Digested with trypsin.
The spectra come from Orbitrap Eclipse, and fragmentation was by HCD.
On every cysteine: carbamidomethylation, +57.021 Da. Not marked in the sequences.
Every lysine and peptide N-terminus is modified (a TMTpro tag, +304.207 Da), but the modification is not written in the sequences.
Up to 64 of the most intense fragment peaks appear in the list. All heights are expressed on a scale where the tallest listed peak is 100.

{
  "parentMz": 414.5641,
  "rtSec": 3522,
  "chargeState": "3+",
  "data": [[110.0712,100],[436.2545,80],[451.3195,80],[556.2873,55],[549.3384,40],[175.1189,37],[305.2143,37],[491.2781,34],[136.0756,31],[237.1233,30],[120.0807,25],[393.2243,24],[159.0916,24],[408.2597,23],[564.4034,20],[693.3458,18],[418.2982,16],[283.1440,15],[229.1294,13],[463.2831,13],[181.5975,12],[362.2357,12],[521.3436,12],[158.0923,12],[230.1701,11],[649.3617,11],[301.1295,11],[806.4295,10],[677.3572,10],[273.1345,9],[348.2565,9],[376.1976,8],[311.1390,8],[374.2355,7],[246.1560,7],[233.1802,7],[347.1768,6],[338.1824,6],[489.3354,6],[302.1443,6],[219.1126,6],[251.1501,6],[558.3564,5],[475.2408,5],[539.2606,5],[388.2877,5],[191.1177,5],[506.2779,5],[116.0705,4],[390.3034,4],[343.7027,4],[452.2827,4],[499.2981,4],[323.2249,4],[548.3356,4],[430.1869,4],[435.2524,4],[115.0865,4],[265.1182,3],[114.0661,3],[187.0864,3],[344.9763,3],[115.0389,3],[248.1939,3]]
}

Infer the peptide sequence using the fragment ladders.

A neutral mass of 1240.670 Da follows from the precursor at m/z 414.5641 with charge 3+.

The y series goes from the C-terminus, and its starting value is water plus a proton (19.018):
y1 175.1189: +156.1011 = R
y2 246.1560: +71.0371 = A
y3 393.2243: +147.0683 = F
y4 556.2873: +163.0630 = Y
y5 693.3458: +137.0585 = H
y6 806.4295: +113.0837 = L/I
From the final y ion to the whole peptide (MH+): 435.25 = M with the terminal +304.21

b ladder, starting at 1.007 for a proton, read from the N-terminus:
b1 436.2545: +435.2472 = M with the terminal +304.21
b2 549.3384: +113.0839 = L/I

Match: MLHYFAR, calculated mass 1240.671 Da. These steps cannot tell L from I.

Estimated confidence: 0.99
Fragment ions:
110.0712  H immonium
120.0807  F immonium
136.0756  Y immonium
158.0923  y1-NH3
175.1189  y1
191.1177  FA-CO internal
219.1126  FA internal
229.1294  y2-NH3
246.1560  y2
251.1501  LH internal
273.1345  HY-CO internal
283.1440  YF-CO internal
301.1295  HY internal
305.2143  cleaved tag
311.1390  YF internal
343.7027  b3^2
347.1768  y5^2
376.1976  y3-NH3
393.2243  y3
408.2597  a1
436.2545  b1
521.3436  a2
539.2606  y4-NH3
549.3384  b2
556.2873  y4
693.3458  y5
806.4295  y6